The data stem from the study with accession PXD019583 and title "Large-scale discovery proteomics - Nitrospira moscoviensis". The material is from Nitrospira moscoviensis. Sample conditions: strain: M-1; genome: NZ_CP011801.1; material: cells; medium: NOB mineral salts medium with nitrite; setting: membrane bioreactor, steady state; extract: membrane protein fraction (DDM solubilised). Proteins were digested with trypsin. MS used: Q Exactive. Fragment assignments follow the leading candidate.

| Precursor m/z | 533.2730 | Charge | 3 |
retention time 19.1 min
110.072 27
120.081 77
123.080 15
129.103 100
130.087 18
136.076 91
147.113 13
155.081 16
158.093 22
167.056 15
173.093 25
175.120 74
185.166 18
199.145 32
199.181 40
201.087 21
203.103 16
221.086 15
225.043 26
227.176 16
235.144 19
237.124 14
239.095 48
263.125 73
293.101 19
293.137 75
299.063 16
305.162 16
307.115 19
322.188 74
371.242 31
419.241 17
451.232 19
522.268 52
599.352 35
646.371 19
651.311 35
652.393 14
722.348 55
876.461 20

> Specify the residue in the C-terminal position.
R, arginine.

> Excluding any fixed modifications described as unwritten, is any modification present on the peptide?
No modifications to list.

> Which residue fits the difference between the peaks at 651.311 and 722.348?
The gap amounts to 71.037; the matching residue is alanine (A) at residue mass 71.037.

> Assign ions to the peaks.
120.081 = F immonium; 136.076 = Y immonium; 158.093 = y1-NH3; 173.093 = internal-EA-CO; 175.120 = y1; 201.087 = internal-EA; 235.144 = a2; 305.162 = y2-NH3; 322.188 = y2; 419.241 = b3; 451.232 = y3; 522.268 = y4; 646.371 = b5; 651.311 = y5; 722.348 = y6; 876.461 = b7

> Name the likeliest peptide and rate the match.
VYRVQTEAEAEFR (near certain)

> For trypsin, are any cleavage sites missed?
1 missed, following R3.

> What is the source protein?
Multidrug efflux system protein (NITMOv2_0025, A0A0K2G6J6), residues 764 to 776.